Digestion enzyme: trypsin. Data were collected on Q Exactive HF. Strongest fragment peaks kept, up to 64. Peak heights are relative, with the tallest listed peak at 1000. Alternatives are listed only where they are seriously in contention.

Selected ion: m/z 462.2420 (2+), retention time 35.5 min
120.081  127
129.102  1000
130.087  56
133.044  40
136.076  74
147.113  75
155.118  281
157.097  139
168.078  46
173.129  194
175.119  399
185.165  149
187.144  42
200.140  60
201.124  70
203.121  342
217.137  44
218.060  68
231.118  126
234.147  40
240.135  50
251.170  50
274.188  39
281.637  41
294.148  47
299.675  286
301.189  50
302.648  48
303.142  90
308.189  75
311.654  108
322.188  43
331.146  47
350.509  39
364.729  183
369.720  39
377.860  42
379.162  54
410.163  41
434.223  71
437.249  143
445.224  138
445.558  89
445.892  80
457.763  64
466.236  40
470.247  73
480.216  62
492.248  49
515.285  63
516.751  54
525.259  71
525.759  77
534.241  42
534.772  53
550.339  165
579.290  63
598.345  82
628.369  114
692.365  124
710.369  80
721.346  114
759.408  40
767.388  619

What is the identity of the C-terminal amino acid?
R, arginine.

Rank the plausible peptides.
GVGC(+57.02)LYVR
Estimated confidence: 0.99

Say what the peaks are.
175.12 [y1]; 274.19 [y2]; 437.25 [y3]; 550.34 [y4]; 710.37 [y5]; 767.39 [y6]; 157.10 [b2]; 129.10 [a2]; 331.15 [internal-GC(+57.02)L]; 133.04 [C(cam) immonium]; 136.08 [Y immonium]

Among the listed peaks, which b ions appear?
b2.

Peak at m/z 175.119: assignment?
Ion: y1. m/z: 175.119. Corresponds to the last residue (R), charge 1+.

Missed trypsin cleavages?
None were missed.